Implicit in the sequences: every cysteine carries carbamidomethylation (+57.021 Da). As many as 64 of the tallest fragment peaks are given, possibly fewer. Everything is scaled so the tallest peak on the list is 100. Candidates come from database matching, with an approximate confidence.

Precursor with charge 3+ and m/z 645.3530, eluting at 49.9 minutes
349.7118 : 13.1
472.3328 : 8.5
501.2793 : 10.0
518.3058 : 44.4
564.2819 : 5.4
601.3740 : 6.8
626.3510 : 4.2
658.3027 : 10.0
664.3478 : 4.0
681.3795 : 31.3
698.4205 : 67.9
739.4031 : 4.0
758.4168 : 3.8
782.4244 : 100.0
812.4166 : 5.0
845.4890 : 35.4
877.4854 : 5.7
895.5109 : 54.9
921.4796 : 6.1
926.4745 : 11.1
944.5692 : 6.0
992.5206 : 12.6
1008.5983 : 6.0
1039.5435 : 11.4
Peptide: (fo)-EAVNVSLANLLTYPFVR
Posterior probability: 20%
Close rivals: EAVNVS(fo)LANLLTYPFVR, 15%
Too few site-determining ions to place the modification firmly.
Precursor neutral mass: 1933.037 Da
Fragment annotation under the best match: 501.2793 is y4-NH3, 518.3058 is y4, 664.3478 is y5-NH3, 681.3795 is y5, 782.4244 is y6, 812.4166 is b8, 877.4854 is y7-H2O, 895.5109 is y7, 926.4745 is b9, 1008.5983 is y8, 1039.5435 is b10

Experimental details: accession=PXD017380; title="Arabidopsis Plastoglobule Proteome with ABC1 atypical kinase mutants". Source species: Arabidopsis thaliana. Experimental condition: strain: Col-0; time: 2.5 weeks growth; medium: soil, 16 hour photoperiod. Enzyme used for proteolysis: trypsin. Tandem mass spectra were obtained on Q Exactive.